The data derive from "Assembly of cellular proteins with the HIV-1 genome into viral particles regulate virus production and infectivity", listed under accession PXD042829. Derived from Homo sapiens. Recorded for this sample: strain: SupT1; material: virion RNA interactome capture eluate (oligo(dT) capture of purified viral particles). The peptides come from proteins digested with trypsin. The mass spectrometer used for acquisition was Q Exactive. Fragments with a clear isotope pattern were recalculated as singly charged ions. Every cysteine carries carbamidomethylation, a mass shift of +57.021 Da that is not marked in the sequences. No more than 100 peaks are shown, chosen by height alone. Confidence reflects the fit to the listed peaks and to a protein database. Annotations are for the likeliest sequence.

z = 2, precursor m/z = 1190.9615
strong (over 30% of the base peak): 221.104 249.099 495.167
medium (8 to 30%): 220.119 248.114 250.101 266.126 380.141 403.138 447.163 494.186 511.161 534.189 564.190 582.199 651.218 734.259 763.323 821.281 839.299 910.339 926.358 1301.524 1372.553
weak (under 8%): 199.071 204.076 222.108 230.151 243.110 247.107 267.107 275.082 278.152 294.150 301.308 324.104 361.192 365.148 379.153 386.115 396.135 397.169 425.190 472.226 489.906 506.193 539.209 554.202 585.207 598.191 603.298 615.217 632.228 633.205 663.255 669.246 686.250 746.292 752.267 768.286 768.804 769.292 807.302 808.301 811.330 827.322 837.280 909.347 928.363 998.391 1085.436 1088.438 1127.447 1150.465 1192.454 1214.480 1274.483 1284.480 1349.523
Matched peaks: y(2) +MK at 278.152; y(3) +M(ox) at 425.190; y(6) +CNQ at 827.322; b(2) +QH at 266.126; b(3) +M at 397.169; b(6) +DSS at 686.250; y(3)-CH4SO at 361.192; y(5)-CH4SO at 603.298; y(6)-CH4SO at 763.323; y(11)-CH4SO at 1301.524; y(17)-H2O++ at 926.358; b(2)-H2O at 248.114; b(2)-NH3 at 249.099; b(3)-H2O at 379.153; b(3)-NH3 at 380.141; b(4)-H2O at 494.186; b(4)-NH3 at 495.167; b(5)-NH3 at 582.199; b(7)-H2O at 769.292; b(9)-NH3 at 928.363; b(10)-H2O at 998.391; b(11)-H2O at 1085.436; b(15)-H2O++ at 768.804; NQ internal at 243.110; CN internal at 275.082; YC internal at 324.104; SNY internal at 365.148; CNQ internal at 403.138; b(2)-NH3 iso1 at 250.101
Possible sequences: {"QHMDSSTSAASSSNYCNQM(ox)MK": "likely, 75%", "QHMDSSTSAASSSNYCNQMM(ox)K": "long shot, 15%"}
The site of the modification is ambiguous.
From protein: Ribonuclease pancreatic (RNASE1, P61823)
Observed mass: 2379.908 Da